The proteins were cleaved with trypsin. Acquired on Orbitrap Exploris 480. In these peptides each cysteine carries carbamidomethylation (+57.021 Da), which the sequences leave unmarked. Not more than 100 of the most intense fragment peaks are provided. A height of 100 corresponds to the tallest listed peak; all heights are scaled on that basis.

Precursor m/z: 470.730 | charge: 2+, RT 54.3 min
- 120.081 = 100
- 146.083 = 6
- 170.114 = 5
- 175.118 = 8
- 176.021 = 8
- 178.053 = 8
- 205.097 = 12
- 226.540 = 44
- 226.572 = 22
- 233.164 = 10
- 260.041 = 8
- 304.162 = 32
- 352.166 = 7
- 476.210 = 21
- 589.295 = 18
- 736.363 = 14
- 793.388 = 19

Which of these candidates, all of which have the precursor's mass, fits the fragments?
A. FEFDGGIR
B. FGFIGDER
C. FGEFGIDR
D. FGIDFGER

Answer: B
The matched b and y ions number 2 for A, 8 for B, 5 for C and 5 for D.

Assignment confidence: 99%
Fragment ions: y1 (175.118), y2 (304.162), y4 (476.210), y5 (589.295), y6 (736.363), y7 (793.388), b2 (205.097), b3 (352.166), Imm-F (120.081)